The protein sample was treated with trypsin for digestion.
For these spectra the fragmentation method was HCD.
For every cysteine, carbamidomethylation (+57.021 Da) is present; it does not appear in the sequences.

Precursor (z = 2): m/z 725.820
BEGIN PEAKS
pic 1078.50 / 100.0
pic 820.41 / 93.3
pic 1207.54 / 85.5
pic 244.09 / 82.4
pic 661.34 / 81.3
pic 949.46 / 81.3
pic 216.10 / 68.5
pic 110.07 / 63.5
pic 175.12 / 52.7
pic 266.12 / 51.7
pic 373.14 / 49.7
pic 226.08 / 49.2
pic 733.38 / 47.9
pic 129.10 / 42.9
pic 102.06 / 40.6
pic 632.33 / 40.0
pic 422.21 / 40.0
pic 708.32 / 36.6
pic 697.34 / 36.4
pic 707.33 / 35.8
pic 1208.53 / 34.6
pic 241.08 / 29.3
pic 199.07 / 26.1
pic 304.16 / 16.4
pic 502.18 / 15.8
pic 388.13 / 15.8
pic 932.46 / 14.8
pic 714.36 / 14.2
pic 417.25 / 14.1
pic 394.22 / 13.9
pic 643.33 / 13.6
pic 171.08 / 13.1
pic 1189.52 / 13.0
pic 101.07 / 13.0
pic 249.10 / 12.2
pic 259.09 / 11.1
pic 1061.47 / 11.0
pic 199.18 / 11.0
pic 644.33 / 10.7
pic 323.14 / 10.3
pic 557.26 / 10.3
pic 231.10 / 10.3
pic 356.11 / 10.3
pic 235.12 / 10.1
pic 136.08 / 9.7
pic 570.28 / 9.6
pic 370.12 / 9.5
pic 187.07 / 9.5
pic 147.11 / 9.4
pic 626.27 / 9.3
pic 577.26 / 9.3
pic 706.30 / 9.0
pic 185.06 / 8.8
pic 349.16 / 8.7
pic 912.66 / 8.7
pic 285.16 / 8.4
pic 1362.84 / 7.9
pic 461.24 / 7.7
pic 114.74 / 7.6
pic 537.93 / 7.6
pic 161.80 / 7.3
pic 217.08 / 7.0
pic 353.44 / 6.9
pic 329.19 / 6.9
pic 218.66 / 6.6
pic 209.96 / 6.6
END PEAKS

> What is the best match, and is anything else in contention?
NEEEESTSQIER
ID confidence: very strong, 99%
Also possible: n/a

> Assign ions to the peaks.
y1 = 175.12, y2 = 304.16, y3 = 417.25, y5 = 632.33, y6 = 733.38, y7 = 820.41, y8 = 949.46, y9 = 1078.50, y10 = 1207.54, b2 = 244.09, b3 = 373.14, b4 = 502.18, y9-NH3 = 1061.47, y10-H2O = 1189.52, b2-H2O = 226.08, b3-NH3 = 356.11, a2 = 216.10, internal ES-H2O = 199.07, internal ES = 217.08, internal EE-CO = 231.10, internal EE-H2O = 241.08, internal EE = 259.09, internal EEE-H2O = 370.12, internal EEE = 388.13, imm. Q = 101.07, imm. E = 102.06

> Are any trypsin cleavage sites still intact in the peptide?
No missed sites.

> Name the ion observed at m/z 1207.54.
Identity of m/z 1207.54: y10 - the last 10 residues (EEESTSQIER), charge 1+.

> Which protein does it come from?
RNA-binding protein 34 (RBM34, P42696), residues 85 to 96.